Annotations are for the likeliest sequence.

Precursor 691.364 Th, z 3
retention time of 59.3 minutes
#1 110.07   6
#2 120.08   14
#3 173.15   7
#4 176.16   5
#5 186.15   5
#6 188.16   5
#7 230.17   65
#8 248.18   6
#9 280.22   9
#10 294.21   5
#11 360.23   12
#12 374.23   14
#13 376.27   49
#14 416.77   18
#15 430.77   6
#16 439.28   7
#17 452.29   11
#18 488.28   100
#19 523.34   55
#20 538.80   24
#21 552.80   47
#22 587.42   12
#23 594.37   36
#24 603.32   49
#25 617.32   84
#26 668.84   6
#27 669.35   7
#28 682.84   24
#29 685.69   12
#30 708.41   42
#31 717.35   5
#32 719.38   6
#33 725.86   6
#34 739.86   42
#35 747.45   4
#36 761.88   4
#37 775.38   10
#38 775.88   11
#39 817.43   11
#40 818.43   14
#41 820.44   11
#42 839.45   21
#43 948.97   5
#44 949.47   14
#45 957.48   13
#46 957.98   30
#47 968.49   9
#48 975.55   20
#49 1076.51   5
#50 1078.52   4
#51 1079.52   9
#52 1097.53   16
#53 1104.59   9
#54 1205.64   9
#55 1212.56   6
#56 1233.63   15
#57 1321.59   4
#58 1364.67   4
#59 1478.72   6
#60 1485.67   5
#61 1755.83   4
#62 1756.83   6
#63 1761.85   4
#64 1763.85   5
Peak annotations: 376.27 [y(1) +K(tmt)], 523.34 [y(2) +F], 594.37 [y(3) +A], 708.41 [y(4) +N], 839.45 [y(5) +M], 968.49 [y(6) +E], 1097.53 [y(7) +E], 1212.56 [y(8) +D], 1485.67 [y(10) +C(cam)L], 587.42 [b(1) +(tmt)-K(tmt)], 294.21 [b(1)²⁺], 747.45 [b(2) +C(cam)], 374.23 [b(2)²⁺], 430.77 [b(3)²⁺ +L], 975.55 [b(4) +D], 488.28 [b(4)²⁺], 1104.59 [b(5) +E], 552.80 [b(5)²⁺], 1233.63 [b(6) +E], 617.32 [b(6)²⁺], 1364.67 [b(7) +M], 682.84 [b(7)²⁺], 1478.72 [b(8) +N], 739.86 [b(8)²⁺], 775.38 [b(9)²⁺ +A], 1079.52 [y(7)-H2O], 1205.64 [a(6)], 685.69 [parent-NH3³⁺], 120.08 [immonium F], 230.17 [whole tag], 775.88 [b(9)²⁺ 13C]
Likeliest peptide: (tmt)-K(tmt)C(cam)LDEEMNAFK(tmt) [0.99]
Mods: a TMT 6/10/11-plex tag on the N-terminus, a TMT 6/10/11-plex tag on K1, carbamidomethylation on C2 and a TMT 6/10/11-plex tag on K11
Elemental formula: C82[13C]12H153N18[15N]3O26S2
Intensity explained: 70%
Backbone bonds with an ion: 10 of 10
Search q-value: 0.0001
Residues whose order the peaks leave open: none

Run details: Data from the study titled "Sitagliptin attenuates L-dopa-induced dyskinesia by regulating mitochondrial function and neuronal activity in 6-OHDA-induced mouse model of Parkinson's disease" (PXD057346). Taxonomy: Mus musculus. Sample conditions: run type: fraction series; material: striatum; mixed conditions: vehicle + L-dopa and sitagliptin + L-dopa; fraction: fraction 01. Peptides were generated by digestion with trypsin. Acquisition: HCD on Orbitrap Exploris 240.